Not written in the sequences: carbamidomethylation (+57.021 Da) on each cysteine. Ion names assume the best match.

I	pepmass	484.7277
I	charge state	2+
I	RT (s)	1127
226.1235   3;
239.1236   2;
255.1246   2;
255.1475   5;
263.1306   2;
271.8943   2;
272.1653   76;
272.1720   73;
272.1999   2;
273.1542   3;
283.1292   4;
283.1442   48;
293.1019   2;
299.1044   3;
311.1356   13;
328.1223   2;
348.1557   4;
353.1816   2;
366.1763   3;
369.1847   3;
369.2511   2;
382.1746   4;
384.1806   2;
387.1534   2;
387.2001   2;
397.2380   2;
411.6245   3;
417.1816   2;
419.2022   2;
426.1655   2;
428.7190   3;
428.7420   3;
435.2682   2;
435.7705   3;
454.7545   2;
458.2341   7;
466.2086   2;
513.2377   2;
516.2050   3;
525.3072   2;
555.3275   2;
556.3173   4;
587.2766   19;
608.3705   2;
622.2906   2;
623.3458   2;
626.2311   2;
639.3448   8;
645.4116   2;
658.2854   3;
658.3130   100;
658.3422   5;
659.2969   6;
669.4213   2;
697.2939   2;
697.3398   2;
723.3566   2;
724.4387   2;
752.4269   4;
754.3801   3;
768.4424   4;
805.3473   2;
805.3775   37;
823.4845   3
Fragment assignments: 272.1720: y2, 387.2001: y3, 458.2341: y4, 587.2766: y5, 658.3130: y6, 805.3775: y7, 311.1356: b2, 382.1746: b3, 697.2939: b6, 255.1475: y2-17, 369.1847: y3-18, 283.1442: a2, 348.1557: internal FAE
Proposed peptides: {"YFAEADPR": "very high"}
PTMs: none
Calculated monoisotopic mass: 967.4399 Da
Precursor mass error: +0.9 ppm
Share of listed intensity explained: 61%
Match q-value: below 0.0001
Protein: 4-hydroxy-2-oxoglutarate aldolase/2-dehydro-3-deoxyphosphogluconate aldolase (CCNA_01562, A0A0H3C6Y5)
Protein's organism: Caulobacter vibrioides
Residues the ladder does not order: P7-R8

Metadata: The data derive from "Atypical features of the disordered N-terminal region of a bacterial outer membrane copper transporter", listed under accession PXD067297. The sample is from Caulobacter vibrioides NA1000. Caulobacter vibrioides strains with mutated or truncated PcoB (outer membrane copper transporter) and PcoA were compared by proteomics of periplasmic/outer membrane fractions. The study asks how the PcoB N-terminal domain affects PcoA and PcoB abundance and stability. Protein cleavage by trypsin. Instrument for these spectra: timsTOF Pro.